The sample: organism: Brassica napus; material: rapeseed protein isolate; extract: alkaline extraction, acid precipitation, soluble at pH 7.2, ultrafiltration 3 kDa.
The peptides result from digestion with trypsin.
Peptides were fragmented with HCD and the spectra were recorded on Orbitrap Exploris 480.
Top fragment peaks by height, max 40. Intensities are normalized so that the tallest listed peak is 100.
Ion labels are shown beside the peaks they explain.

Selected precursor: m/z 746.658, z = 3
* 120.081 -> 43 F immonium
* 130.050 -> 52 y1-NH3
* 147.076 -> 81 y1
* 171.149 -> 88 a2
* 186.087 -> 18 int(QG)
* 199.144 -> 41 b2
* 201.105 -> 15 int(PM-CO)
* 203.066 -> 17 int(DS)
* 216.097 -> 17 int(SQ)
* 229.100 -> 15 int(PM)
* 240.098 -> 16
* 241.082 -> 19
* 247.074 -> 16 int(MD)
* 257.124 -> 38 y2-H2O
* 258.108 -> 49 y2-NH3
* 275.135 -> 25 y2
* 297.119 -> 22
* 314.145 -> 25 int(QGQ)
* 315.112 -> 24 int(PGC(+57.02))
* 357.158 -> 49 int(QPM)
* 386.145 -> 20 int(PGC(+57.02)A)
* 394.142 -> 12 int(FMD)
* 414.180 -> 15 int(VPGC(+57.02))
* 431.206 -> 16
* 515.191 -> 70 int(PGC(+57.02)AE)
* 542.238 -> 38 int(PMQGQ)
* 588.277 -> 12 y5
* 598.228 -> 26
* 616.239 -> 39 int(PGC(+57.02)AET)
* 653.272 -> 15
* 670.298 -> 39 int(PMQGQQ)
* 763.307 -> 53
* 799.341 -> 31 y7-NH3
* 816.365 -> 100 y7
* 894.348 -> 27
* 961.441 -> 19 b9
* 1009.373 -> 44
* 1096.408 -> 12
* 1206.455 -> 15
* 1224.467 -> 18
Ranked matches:
1. VVPGC(+57.02)AETFMDSQPMQGQQQ - 90%
Molecular formula: C92H144N26O33S3
Calculated mass: 2236.9551 Da
Share of listed intensity explained: 78%
Backbone bonds with an ion: 6 of 19
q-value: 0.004
Peptide ends: one end was not made by the enzyme
Order not shown by the fragments: P3-F9, M10-Q13, P14-M15, Q16-Q18